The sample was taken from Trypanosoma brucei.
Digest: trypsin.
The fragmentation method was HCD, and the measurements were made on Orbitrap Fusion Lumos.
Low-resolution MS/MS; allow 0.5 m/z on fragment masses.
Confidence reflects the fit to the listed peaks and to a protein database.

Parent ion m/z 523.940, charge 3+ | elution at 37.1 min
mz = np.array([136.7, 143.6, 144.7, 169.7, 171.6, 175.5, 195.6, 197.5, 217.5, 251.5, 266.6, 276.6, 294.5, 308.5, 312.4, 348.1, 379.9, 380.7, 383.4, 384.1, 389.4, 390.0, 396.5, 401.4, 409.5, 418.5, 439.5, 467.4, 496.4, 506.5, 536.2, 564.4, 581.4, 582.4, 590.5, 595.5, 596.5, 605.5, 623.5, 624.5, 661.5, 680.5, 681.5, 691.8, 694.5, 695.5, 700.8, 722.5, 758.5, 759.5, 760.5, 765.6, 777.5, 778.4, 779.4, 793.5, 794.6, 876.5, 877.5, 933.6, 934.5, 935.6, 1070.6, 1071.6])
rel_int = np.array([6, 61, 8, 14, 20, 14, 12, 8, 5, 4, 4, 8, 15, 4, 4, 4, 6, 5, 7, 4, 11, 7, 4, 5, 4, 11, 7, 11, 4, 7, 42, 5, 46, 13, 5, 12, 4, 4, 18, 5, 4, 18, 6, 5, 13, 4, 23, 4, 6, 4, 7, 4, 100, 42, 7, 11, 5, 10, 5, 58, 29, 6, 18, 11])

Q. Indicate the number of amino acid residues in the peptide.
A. 14 residues long.

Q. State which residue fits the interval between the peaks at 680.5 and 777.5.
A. Gap: 97.0 | Match: proline (P) | Residue mass: 97.1

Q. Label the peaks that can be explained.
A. 418.5 y3 +NER, 581.4 y4 +Y, 680.5 y5 +V, 777.5 y6 +P, 876.5 y7 +V, 933.6 y8 +G, 1070.6 y9 +H, 536.2 y9(2+), 700.8 y12(2+) +DTI, 143.6 b3(2+) +AVD, 694.5 b7, 793.5 b8 +V, 564.4 y4-NH3, 389.4 y6(2+) or y10-H2O(3+), 467.4 y8(2+) or y12(3+), 582.4 y4+i, 681.5 y5+i, 695.5 b7+i, 778.4 y6+i, 794.6 b8+i, 877.5 y7+i, 934.5 y8+i, 1071.6 y9+i

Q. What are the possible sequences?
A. AVDTIHGVPVYNER
Confidence in the match: firm, 99%

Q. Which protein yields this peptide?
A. Uncharacterized protein (Tb11.39.0010, Q386X1), residues 324 to 337 (not unique: other genes encoding it, 2).

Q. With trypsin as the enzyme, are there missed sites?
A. The peptide contains none.

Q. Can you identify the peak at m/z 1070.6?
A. The annotation at m/z 1070.6 is y9, which stands for the last 9 residues (HGVPVYNER), charge 1+.

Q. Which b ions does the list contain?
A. b3, b7 and b8.